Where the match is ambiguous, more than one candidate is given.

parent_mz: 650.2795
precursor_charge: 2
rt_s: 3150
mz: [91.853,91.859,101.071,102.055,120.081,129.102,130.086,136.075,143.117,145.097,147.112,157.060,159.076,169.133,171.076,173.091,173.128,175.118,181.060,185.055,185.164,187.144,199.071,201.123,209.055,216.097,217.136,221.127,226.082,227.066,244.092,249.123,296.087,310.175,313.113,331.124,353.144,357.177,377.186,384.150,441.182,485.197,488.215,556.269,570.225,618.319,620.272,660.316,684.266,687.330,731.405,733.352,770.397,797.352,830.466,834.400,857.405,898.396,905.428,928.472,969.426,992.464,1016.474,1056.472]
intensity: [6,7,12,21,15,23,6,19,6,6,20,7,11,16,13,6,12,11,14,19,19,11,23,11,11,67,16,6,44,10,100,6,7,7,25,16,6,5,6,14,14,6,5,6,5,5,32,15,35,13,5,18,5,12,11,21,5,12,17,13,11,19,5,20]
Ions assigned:
  147.112 y1 +K
  441.182 y3 +M(+15.99)M(+15.99)
  570.225 y4 +E
  684.266 y5 +N
  797.352 y6 +I
  898.396 y7 +T
  969.426 y8 +A
  1056.472 y9 +S
  244.092 b2 +NE
  331.124 b3 +S
  129.102 y1-H2O
  130.086 y1-NH3
  377.186 y3-CH4SO
  620.272 y5-CH4SO
  733.352 y6-CH4SO
  834.400 y7-CH4SO
  992.464 y9-CH4SO
  226.082 b2-H2O
  227.066 b2-NH3
  313.113 b3-H2O
  384.150 b4-H2O
  485.197 b5-H2O
  216.097 a2
  145.097 internal AT-CO
  159.076 internal SA
  173.091 internal AT
  357.177 internal INE
  102.055 immonium E
Top hit: NESATINEM(+15.99)M(+15.99)K
Probability correct: 99%
PTMs: oxidation on M9 and oxidation on M10
Intensity explained: 60%
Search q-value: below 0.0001
Measured neutral mass: 1298.544 Da
Order taken from the database: N1-E2

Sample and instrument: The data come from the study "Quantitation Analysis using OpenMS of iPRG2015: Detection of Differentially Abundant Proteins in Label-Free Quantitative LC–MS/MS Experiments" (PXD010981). The sample is from Saccharomyces cerevisiae. Sample conditions: strain: S288c (ATCC 204508); material: tryptic digest of whole cells with spiked-in protein digests; spike-in mixture: sample 1. Digest: trypsin. Instrument = Q Exactive; fragmentation = HCD.